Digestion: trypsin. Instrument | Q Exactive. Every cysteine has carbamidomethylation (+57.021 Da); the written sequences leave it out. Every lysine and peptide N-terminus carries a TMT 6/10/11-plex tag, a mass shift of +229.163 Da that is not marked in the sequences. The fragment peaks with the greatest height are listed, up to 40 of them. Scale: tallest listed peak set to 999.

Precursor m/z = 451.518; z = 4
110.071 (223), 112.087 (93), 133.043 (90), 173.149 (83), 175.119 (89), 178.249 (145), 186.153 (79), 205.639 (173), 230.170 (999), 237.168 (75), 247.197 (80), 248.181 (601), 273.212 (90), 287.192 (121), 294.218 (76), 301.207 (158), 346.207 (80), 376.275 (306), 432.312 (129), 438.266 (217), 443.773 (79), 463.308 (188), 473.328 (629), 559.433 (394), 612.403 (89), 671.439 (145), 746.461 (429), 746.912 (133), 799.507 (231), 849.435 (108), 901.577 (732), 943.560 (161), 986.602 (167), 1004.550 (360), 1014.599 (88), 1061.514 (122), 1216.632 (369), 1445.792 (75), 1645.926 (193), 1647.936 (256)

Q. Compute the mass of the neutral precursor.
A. The calculation (m/z − 1.00728) × 4 returns 1802.043 Da.

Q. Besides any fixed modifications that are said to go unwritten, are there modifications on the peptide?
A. No modifications to list.

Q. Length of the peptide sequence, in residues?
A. Its length is 10 residues.

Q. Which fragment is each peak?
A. y1 +K 376.275, y2 +P 473.328, y2++ 237.168, y7 1004.550, y9 +PD 1216.632, b1++ +K 294.218, b3 +PD 799.507, b4++ +S 443.773, b5 +G 943.560, b6 +A 1014.599, y3-NH3 612.403, a1 559.433, a6 986.602, immonium R-NH3 112.087, immonium C(cam) 133.043, cleaved tag 230.170

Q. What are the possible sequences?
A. KPDSGACRPK - high, 99%

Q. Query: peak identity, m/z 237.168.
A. What appears at m/z 237.168 is y2++, namely the last 2 residues (PK), charge 2+.

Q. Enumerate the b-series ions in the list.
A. b1, b3, b4, b5 and b6.

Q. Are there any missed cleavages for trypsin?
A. No missed cleavages.